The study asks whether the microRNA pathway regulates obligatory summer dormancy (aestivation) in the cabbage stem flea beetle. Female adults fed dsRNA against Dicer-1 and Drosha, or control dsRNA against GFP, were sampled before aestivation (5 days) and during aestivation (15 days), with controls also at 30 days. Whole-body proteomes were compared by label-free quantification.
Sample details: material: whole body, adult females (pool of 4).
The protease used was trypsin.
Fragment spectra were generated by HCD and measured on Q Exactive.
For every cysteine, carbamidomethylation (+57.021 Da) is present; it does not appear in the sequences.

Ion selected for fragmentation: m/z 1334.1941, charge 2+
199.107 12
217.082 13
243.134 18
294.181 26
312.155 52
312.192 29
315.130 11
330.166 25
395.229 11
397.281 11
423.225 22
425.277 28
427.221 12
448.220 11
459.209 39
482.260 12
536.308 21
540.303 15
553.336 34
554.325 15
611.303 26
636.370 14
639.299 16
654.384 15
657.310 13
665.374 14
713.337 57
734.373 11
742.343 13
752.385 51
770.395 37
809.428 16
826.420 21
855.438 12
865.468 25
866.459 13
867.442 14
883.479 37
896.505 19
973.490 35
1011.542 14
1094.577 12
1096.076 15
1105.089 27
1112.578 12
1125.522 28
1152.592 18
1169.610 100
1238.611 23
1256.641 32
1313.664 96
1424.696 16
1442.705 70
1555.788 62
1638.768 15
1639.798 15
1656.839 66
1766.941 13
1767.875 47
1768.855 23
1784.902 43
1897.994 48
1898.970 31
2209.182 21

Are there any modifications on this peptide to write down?
No reportable modification.

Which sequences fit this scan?
DTIEPTLLQTLEGSPVFLHAGPFAN (prob. 99%)

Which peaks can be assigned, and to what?
1169.610  y11
1313.664  y13
1442.705  y14
1656.839  y16
1555.788  y15
713.337  y7
312.155  b3-H2O
752.385  b7-H2O
1897.994  y18
1767.875  y17-NH3
1784.902  y17
459.209  b4
883.479  b8
770.395  b7
973.490  y9
553.336  int(PTLLQ)
1256.641  y12
312.192  int(PTL)
425.277  int(PTLL)
1105.089  y21 2+
294.181  int(PTL-H2O)
330.166  b3
865.468  b8-H2O
2209.182  y21
826.420  y8
243.134  int(IE)
1152.592  y11-NH3
639.299  b6-H2O
1424.696  y14-H2O
1639.798  y16-NH3
1096.076  y21-H2O 2+
654.384  int(PTLLQT)
1011.542  b9
665.374  int(PVFLHA)
217.082  b2
657.310  b6
199.107  int(PT)
1112.578  b10
1094.577  b10-H2O
448.220  y4

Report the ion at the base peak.
m/z: 1169.610 | Ion: y11 | Description: the last 11 residues (PVFLHAGPFAN), charge 1+